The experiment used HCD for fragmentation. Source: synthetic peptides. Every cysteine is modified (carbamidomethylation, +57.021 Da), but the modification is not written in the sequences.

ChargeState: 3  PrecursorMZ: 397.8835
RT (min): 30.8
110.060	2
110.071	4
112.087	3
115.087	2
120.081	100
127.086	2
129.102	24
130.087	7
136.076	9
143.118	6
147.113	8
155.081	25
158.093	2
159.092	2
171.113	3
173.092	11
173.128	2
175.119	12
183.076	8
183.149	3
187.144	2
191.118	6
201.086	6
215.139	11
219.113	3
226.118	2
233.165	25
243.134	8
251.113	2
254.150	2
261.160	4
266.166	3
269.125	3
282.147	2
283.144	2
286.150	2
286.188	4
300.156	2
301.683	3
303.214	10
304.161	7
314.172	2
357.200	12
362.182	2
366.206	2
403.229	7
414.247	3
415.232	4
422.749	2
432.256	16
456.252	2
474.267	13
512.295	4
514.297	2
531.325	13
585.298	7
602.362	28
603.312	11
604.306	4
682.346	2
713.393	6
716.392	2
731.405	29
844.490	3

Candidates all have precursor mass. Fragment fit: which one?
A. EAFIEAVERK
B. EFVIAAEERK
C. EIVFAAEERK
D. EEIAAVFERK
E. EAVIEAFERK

A

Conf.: very high, 99%
Labelled peaks: 112.087 (immonium R-NH3), 120.081 (immonium F), 129.102 (y1-H2O+), 130.087 (y1-NH3+), 143.118 (int. AV-CO), 147.113 (y1+), 171.113 (int. AV), 173.092 (a2+), 183.076 (b2-H2O+), 191.118 (int. AF-CO), 201.086 (b2+), 215.139 (int. IE-CO), 219.113 (int. AF), 233.165 (int. FI-CO), 243.134 (int. IE), 261.160 (int. FI), 266.166 (y4++), 282.147 (int. EAV-H2O), 286.150 (int. ER), 286.188 (y2-NH3+), 300.156 (int. EAV), 301.683 (y5++), 303.214 (y2+), 314.172 (int. IEA), 357.200 (y6-H2O++), 366.206 (y6++), 414.247 (y3-H2O+), 415.232 (y3-NH3+), 422.749 (y7++), 432.256 (y3+), 514.297 (y4-NH3+), 531.325 (y4+), 602.362 (y5+), 713.393 (y6-H2O+), 731.405 (y6+), 844.490 (y7+)